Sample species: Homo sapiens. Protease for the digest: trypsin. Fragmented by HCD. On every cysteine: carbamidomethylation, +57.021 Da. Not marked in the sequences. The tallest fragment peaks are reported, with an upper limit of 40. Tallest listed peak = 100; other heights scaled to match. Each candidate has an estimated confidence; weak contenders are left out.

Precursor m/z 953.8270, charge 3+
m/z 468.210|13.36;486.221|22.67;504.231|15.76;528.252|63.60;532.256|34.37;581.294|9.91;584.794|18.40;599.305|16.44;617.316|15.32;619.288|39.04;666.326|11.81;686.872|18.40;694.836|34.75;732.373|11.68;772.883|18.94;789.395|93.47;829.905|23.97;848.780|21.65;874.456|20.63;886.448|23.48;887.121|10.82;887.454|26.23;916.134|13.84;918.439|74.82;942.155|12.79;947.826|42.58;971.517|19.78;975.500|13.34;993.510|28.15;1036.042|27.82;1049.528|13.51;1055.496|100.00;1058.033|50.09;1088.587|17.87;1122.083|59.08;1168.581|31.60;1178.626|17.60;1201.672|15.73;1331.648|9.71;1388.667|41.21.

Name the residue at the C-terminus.
Arginine, R.

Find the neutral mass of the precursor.
It is 2858.459 Da, since (m/z − 1.00728) × 3 gives that value.

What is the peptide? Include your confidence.
LSDSTLKETLLNGVGYLHEGLSPMER (confident, 99%)

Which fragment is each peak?
b5-18 at 486.221, b5 at 504.231, y9^2+ at 528.252, y4 at 532.256, y10^2+ at 584.794, b6-18 at 599.305, b6 at 617.316, y5 at 619.288, y11^2+ at 666.326, b13^2+ at 686.872, y12^2+ at 694.836, y6 at 732.373, y14^2+ at 772.883, y7 at 789.395, y15^2+ at 829.905, y23^3+ at 848.780, b8 at 874.456, y16^2+ at 886.448, y24^3+ at 887.121, y24^3+ M+1 at 887.454, y25^3+ at 916.134, y8 at 918.439, parent-18^3+ at 947.826, b18^2+ at 971.517, b9 at 975.500, y18^2+ at 993.510, b19^2+ at 1036.042, y19-17^2+ at 1049.528, y9 at 1055.496, y19^2+ at 1058.033, b10 at 1088.587, y20^2+ at 1122.083, y10 at 1168.581, y21^2+ at 1178.626, b11 at 1201.672, y11 at 1331.648, y12 at 1388.667